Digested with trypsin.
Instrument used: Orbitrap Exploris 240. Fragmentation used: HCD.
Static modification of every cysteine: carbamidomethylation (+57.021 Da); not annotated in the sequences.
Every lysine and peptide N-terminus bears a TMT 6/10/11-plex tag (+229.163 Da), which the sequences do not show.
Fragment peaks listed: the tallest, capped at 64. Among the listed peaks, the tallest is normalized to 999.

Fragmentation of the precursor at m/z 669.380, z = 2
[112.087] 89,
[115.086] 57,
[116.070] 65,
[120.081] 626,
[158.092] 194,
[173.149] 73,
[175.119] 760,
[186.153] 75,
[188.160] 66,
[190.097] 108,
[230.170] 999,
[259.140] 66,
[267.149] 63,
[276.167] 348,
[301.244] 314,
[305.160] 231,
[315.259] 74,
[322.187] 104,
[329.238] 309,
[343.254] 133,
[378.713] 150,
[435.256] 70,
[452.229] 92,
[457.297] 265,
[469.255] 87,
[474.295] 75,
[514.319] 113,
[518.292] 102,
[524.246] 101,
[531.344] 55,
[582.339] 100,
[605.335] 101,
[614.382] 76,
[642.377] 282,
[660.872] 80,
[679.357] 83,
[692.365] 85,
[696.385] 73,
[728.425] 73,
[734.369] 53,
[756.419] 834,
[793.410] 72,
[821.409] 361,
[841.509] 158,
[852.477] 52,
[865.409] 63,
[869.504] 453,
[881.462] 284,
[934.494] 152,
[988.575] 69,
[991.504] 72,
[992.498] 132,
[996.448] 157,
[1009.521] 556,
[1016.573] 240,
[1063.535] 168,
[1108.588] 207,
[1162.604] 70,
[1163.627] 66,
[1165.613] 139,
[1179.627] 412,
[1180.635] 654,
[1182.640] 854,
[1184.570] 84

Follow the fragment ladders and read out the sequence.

With a charge of 2+, the precursor at m/z 669.380 amounts to 1336.745 Da as a neutral molecule.

y ions read from the C-terminal end; the starting point is water plus a proton (19.018):
y1 175.119: +156.101 = R
y2 322.187: +147.068 = F
y3 469.255: +147.068 = F
y4 582.339: +113.084 = L/I
y5 696.385: +114.046 = N
y7 881.462: +185.077 = a gap, perhaps A + N, or G + Q
y8 1009.521: +128.059 = Q
Subtracting the last y ion from MH+: 328.23 = V with the terminal +229.16

b ions: N-terminus first, starting mass one proton (1.007):
b1 329.238: +328.231 = V with the terminal +229.16
b2 457.297: +128.059 = Q
b3 514.319: +57.022 = G
b4 642.377: +128.058 = Q
b5 756.419: +114.042 = N
b6 869.504: +113.085 = L/I
b7 1016.573: +147.069 = F
The gap from the last b ion to the whole peptide (MH+, less water) is 303.17, which corresponds to a gap, perhaps F + R

With a calculated mass of 1336.745 Da, VQGQNLFFR is the matched peptide. Caveat: nothing in these steps tells L from I.

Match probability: 0.99
What each peak is: 112.09 is R-NH3 immonium; 120.08 is F immonium; 158.09 is y(1)-NH3; 175.12 is y(1); 230.17 is tag ion; 301.24 is a(1); 305.16 is y(2)-NH3; 322.19 is y(2); 329.24 is b(1); 452.23 is y(3)-NH3; 457.30 is b(2); 469.26 is y(3); 514.32 is b(3); 582.34 is y(4); 614.38 is a(4); 642.38 is b(4); 660.87 is parent-NH3 2+; 679.36 is y(5)-NH3; 696.39 is y(5); 728.43 is a(5); 756.42 is b(5); 841.51 is a(6); 852.48 is b(6)-NH3; 869.50 is b(6); 881.46 is y(7); 988.58 is a(7); 992.50 is y(8)-NH3; 1009.52 is y(8); 1016.57 is b(7)
Likely interfering peptide: LMMSELETR/2 at m/z 669.85, with 276.17 is y(2); 474.30 is b(2); 518.29 is y(4); 605.34 is b(3); 692.37 is b(4); 734.37 is y(6); 821.41 is b(5); 865.41 is y(7); 934.49 is b(6); 996.45 is y(8); 1063.54 is b(7)